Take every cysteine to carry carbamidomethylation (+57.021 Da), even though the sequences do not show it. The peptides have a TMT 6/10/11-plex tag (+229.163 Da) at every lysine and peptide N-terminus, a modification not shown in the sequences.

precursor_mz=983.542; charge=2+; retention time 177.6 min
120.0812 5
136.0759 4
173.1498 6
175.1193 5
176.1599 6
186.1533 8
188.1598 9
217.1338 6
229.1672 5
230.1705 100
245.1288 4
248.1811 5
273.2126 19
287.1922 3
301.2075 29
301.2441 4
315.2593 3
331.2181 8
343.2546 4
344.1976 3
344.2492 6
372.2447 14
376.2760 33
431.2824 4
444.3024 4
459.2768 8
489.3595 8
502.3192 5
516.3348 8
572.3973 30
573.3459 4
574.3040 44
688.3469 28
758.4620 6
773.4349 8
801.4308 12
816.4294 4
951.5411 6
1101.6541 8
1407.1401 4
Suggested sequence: AASDNLPFVADM[+15.9949]LK (very strong)
Chemical formula: C82[13C]8H146N18[15N]2O26S; Monoisotopic mass: 1965.0647 Da; Bonds covered: 8 of 13; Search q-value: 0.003; Protein: Light harvesting protein (Lhcf24, R1DAV6); Location: 251-264; Precursor neutral mass: 1965.069 Da; Order not fixed by the main ion series: P7-M12
Annotated peaks: 376.2760 (y1) | 489.3595 (y2) | 301.2075 (b1) | 372.2447 (b2) | 459.2768 (b3) | 574.3040 (b4) | 688.3469 (b5) | 801.4308 (b6) | 572.3973 (y3-64) | 758.4620 (y5-64) | 1101.6541 (y8-64) | 273.2126 (a1) | 344.2492 (a2) | 431.2824 (a3) | 773.4349 (a6) | 951.5411 (p-64^2) | 217.1338 (internal PF-28) | 245.1288 (internal PF) | 344.1976 (internal PFV) | 120.0812 (imm F) | 230.1705 (intact tag)

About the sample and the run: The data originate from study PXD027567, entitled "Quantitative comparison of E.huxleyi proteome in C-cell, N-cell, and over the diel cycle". Material from Emiliania huxleyi was analysed. Proteins were proteolysed with trypsin. Run on Q Exactive HF, fragmented with HCD.